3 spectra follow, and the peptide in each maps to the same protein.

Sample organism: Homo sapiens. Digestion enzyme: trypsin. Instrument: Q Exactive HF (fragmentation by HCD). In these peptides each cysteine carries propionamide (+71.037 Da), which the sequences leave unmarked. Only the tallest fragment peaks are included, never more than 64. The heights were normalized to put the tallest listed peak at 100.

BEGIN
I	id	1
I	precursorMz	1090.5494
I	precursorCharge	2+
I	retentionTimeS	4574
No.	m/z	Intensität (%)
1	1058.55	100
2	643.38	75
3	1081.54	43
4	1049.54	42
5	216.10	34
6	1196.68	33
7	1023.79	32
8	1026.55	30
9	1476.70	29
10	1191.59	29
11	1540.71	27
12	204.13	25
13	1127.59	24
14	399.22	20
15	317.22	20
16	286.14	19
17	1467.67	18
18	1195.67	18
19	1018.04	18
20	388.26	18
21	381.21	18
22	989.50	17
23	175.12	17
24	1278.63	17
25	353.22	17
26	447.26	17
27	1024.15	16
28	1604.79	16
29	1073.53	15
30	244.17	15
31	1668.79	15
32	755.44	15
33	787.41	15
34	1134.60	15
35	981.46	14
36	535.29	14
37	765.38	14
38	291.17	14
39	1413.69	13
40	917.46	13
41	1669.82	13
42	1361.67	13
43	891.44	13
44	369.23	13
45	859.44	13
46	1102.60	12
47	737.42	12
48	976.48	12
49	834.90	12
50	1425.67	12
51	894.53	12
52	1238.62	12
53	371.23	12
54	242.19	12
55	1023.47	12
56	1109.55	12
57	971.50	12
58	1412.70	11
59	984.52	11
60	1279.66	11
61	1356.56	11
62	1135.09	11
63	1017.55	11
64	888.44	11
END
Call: EVGLLKDM[+15.9949]SPLSETEM[+15.9949]ALGK
How sure: 0.99
Annotated peaks:
m/z 204.13: y2
m/z 286.14: b3
m/z 317.22: y3
m/z 371.23: y4-NH3
m/z 381.21: b4-H2O
m/z 388.26: y4
m/z 399.22: b4
m/z 535.29: y5
m/z 737.42: b7-H2O
m/z 755.44: b7
m/z 765.38: y7
m/z 834.90: y15^2
m/z 859.44: y16-CH4SO^2
m/z 891.44: y16^2
m/z 917.46: y9-CH4SO
m/z 971.50: b9-H2O
m/z 976.48: y18^2
m/z 981.46: y9
m/z 989.50: b9
m/z 1058.55: prec-CH4SO^2
m/z 1081.54: prec-H2O^2
m/z 1127.59: y11-CH4SO
m/z 1191.59: y11
m/z 1278.63: y12
m/z 1361.67: y13-CH4SO
m/z 1425.67: y13
m/z 1476.70: y14-CH4SO
m/z 1540.71: y14
m/z 1604.79: y15-CH4SO
m/z 1668.79: y15

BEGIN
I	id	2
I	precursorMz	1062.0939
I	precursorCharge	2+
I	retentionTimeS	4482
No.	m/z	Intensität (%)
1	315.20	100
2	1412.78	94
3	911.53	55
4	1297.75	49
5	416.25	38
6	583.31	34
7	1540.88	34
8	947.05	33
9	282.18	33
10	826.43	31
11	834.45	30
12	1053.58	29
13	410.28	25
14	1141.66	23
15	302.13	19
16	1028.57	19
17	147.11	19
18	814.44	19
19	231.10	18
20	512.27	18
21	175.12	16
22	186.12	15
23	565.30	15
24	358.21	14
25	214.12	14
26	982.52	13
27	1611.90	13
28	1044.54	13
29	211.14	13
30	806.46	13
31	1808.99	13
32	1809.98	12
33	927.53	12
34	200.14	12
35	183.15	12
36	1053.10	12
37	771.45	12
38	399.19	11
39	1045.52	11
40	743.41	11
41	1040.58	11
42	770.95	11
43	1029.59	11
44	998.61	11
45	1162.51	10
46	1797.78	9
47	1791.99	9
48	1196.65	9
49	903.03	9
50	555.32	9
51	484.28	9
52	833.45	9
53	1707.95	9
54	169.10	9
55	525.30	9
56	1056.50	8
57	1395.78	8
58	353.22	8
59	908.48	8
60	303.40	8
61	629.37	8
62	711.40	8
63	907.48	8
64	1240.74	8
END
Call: TEAPLAKDGVLTLANNVTPAK
How sure: 0.99
Annotated peaks:
m/z 147.11: y1
m/z 169.10: int. AP
m/z 183.15: int. PL-CO
m/z 186.12: int. NV-CO
m/z 200.14: y2-H2O
m/z 211.14: int. PL
m/z 214.12: int. NV
m/z 231.10: b2
m/z 282.18: int. APL
m/z 302.13: b3
m/z 315.20: y3
m/z 353.22: int. APLA
m/z 399.19: b4
m/z 410.28: int. PLAK
m/z 416.25: y4
m/z 484.28: a5
m/z 512.27: b5
m/z 525.30: int. PLAKD
m/z 555.32: a6
m/z 565.30: b6-H2O
m/z 583.31: b6
m/z 629.37: y6
m/z 711.40: b7
m/z 743.41: y7
m/z 770.95: y15^2
m/z 771.45: y15^2 13C
m/z 806.46: y16^2
m/z 814.44: y8
m/z 826.43: b8
m/z 903.03: y18-NH3^2
m/z 911.53: y18^2
m/z 927.53: y9
m/z 947.05: y19^2
m/z 982.52: b10
m/z 1028.57: y10
m/z 1053.10: prec-H2O^2
m/z 1053.58: prec-NH3^2
m/z 1141.66: y11
m/z 1196.65: b12
m/z 1240.74: y12
m/z 1297.75: y13
m/z 1412.78: y14
m/z 1540.88: y15
m/z 1611.90: y16
m/z 1707.95: b17
m/z 1808.99: b18

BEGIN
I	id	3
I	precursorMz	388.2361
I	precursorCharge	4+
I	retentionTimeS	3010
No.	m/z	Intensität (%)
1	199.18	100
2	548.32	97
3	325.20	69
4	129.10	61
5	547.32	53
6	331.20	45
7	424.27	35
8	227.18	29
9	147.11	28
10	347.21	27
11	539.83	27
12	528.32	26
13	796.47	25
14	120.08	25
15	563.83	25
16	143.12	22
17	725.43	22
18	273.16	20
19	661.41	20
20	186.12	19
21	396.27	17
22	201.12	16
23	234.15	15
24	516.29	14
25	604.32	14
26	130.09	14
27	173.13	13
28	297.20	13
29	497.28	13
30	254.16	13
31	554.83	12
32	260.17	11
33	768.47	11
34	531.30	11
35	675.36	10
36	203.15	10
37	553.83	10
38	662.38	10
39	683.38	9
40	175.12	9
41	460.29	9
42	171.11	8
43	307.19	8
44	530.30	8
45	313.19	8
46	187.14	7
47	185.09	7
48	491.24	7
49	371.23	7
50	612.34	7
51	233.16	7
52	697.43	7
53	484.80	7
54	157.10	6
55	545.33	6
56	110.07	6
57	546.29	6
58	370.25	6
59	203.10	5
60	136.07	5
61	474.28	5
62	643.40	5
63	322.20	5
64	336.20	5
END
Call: RPAVASARPSILPSK
How sure: 0.99
Annotated peaks:
m/z 129.10: y1-H2O
m/z 130.09: y1-NH3
m/z 147.11: y1
m/z 157.10: y3-H2O^2
m/z 234.15: y2
m/z 254.16: b2
m/z 297.20: a3
m/z 307.19: b3-H2O
m/z 313.19: y3-H2O
m/z 325.20: b3
m/z 331.20: y3
m/z 371.23: y7^2
m/z 396.27: a4
m/z 424.27: b4
m/z 484.80: y9^2
m/z 497.28: b10^2
m/z 528.32: y10^2
m/z 553.83: b11^2
m/z 554.83: y11-H2O^2
m/z 563.83: y11^2

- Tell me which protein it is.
  Microtubule-associated protein 4 (MAP4, P27816).

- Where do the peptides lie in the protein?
  EVGLLKDMSPLSETEMALGK (499-518), TEAPLAKDGVLTLANNVTPAK (554-574), RPAVASARPSILPSK (755-769).

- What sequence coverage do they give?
  Of the 1152 residues in the protein, the peptides cover 56, or 5%.